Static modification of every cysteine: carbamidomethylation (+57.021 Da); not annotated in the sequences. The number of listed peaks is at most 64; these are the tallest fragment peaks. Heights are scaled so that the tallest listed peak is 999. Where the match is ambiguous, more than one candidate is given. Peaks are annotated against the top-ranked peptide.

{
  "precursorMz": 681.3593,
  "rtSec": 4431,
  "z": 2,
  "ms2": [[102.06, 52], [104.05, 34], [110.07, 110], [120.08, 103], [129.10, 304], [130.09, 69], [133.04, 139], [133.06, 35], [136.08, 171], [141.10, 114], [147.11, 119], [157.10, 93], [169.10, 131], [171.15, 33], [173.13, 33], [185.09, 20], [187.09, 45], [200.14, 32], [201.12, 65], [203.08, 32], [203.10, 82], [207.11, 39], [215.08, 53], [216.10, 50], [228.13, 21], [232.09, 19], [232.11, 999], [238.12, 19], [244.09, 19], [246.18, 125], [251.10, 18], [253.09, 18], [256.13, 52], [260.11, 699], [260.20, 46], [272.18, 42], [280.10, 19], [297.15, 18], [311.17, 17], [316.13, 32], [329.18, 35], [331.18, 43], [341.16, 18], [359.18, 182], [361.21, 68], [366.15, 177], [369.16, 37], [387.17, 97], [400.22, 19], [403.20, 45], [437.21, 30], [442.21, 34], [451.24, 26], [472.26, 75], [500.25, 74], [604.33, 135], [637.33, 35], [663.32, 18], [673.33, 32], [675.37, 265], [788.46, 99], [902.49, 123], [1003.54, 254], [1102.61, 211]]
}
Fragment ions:
mz,ion
147.11,y1
246.18,y2
361.21,y3
604.33,y6
675.37,y7
788.46,y8
902.49,y9
1003.54,y10
1102.61,y11
260.11,b2
359.18,b3
129.10,y1-H2O
130.09,y1-NH3
329.18,y7-H2O^2+
341.16,b3-H2O
442.21,b4-H2O
133.04,a1
232.11,a2
331.18,a3
173.13,int VT-CO
200.14,int NI-CO
201.12,int VT
216.10,int TN
228.13,int NI
400.22,int TNIA
Candidates:
1. CVVTNIAGSVDVK | 99%
PTMs: only the fixed ones
Elemental formula: C57H100N16O20S
Monoisotopic mass: 1360.7021 Da
Mass error: +1.5 ppm
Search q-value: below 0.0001
Protein: Ig-like domain-containing protein (NEMVEDRAFT_v1g80596, A7RGM0)
Location: 144-156
Observed mass: 1360.704 Da
Stretches of unproven order: C1-V2, G8-V10

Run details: Sample species: Nematostella vectensis. Protease for the digest: trypsin. The instrument was Q Exactive, and the fragmentation method was HCD.